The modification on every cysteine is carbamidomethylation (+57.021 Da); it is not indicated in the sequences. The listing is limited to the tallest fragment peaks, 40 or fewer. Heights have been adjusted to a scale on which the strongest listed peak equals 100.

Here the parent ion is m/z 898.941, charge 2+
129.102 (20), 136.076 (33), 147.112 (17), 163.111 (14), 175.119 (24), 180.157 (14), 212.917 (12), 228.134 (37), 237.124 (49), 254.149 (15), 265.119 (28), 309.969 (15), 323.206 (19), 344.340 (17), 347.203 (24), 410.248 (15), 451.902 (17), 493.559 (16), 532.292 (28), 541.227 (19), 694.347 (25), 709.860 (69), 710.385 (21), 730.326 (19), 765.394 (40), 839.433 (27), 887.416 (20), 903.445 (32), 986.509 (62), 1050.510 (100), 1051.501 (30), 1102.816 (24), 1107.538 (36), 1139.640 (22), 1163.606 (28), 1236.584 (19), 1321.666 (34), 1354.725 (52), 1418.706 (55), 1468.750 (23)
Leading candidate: TYNPGTIFEQNPM(+15.99)IR (0.99)
Elemental formula: C79H121N21O25S
Explained intensity: 48%
Backbone bonds with an ion: 8 of 14
Source protein: Alpha-1,4 glucan phosphorylase (glgP, B0M9V7)
Organism: Anaerostipes caccae
Residues the ladder does not order: T1-Y2, G5-T6, E9-N11, P12-I14
Ions assigned: 1050.510 [y8] | 709.860 [y12^2] | 986.509 [y8-CH4SO] | 1418.706 [y12] | 237.124 [a2] | 1321.666 [y11] | 136.076 [Imm-Y] | 903.445 [y7] | 265.119 [b2] | 1163.606 [y9] | 532.292 [y4] | 175.119 [y1] | 1468.750 [y13-CH4SO]

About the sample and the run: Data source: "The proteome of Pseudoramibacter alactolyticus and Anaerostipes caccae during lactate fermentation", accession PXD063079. Organisms in this study: Anaerostipes caccae and Pseudoramibacter alactolyticus. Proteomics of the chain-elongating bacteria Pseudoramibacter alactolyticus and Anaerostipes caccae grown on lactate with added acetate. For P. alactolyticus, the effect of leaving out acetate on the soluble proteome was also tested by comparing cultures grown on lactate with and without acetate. Protease for the digest: trypsin. Tandem mass spectra were obtained on Q Exactive by means of HCD fragmentation.